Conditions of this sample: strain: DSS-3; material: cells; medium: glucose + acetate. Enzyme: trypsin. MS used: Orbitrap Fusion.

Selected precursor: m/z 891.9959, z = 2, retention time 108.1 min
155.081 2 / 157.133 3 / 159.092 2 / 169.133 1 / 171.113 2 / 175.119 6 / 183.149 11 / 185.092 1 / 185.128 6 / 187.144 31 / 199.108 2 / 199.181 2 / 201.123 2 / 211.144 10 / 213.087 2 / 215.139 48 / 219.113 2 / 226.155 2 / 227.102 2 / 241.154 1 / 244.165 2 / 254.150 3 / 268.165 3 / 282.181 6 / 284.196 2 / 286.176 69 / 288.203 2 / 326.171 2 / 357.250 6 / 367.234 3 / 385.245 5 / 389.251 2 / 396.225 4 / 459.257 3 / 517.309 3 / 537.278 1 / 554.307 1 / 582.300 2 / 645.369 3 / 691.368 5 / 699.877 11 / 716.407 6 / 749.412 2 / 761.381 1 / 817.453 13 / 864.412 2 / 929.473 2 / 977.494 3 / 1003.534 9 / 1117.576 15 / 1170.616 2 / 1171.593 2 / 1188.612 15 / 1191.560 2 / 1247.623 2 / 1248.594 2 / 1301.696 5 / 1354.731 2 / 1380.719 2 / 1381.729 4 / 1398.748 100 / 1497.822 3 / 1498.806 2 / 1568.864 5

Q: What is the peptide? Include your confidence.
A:
1. TIAVPLANWTAQQTLR (prob. 99%)

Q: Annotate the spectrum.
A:
m/z 157.133: internal IA-CO
m/z 159.092: Imm-W
m/z 171.113: internal AV
m/z 175.119: y1
m/z 183.149: internal PL-CO
m/z 185.128: internal IA
m/z 187.144: a2
m/z 211.144: internal PL
m/z 215.139: b2
m/z 268.165: b3-H2O
m/z 282.181: internal PLA
m/z 284.196: internal IAV
m/z 286.176: b3
m/z 288.203: y2
m/z 357.250: a4
m/z 367.234: b4-H2O
m/z 385.245: b4
m/z 389.251: y3
m/z 396.225: internal PLAN
m/z 517.309: y4
m/z 582.300: internal PLANW
m/z 645.369: y5
m/z 691.368: y12-NH3²⁺
m/z 699.877: y12²⁺
m/z 716.407: y6
m/z 749.412: y13²⁺
m/z 817.453: y7
m/z 1003.534: y8
m/z 1117.576: y9
m/z 1171.593: y10-NH3
m/z 1188.612: y10
m/z 1301.696: y11
m/z 1381.729: y12-NH3
m/z 1398.748: y12
m/z 1497.822: y13
m/z 1568.864: y14

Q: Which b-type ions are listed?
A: b2, b3 and b4.

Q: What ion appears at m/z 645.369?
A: The annotation at m/z 645.369 is y5, which stands for the last 5 residues (QQTLR), charge 1+.